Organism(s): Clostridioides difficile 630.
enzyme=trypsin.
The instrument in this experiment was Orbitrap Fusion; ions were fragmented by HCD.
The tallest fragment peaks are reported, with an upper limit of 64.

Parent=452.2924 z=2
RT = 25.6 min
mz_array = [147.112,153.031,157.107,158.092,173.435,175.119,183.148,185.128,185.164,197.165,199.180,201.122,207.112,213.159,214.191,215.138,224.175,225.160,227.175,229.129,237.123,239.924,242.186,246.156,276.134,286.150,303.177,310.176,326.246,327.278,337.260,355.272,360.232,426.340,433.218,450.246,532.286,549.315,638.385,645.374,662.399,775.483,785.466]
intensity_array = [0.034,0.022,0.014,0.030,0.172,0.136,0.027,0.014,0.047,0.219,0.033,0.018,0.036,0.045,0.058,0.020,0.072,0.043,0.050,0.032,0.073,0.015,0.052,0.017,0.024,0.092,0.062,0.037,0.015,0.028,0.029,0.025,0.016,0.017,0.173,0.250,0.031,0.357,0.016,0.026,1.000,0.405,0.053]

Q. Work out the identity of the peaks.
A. y1-H2O+ = 157.11, y1-NH3+ = 158.09, y1+ = 175.12, internal-LV-CO = 185.16, internal-IL-CO = 199.18, internal-LV = 213.16, a2+ = 214.19, b2-H2O+ = 224.18, b2-NH3+ = 225.16, internal-IL = 227.18, y2-NH3+ = 229.13, b2+ = 242.19, y2+ = 246.16, internal-FGA = 276.13, y3-NH3+ = 286.15, y3+ = 303.18, internal-ILV = 326.25, a3+ = 327.28, b3-H2O+ = 337.26, b3+ = 355.27, y4-NH3+ = 433.22, y4+ = 450.25, y5-NH3+ = 532.29, y5+ = 549.32, y6-NH3+ = 645.37, y6+ = 662.40, y7+ = 775.48

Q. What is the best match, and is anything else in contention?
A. KILVFGAR (very strong, 99%)

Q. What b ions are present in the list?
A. b2 and b3.

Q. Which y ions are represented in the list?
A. y1, y2, y3, y4, y5, y6 and y7.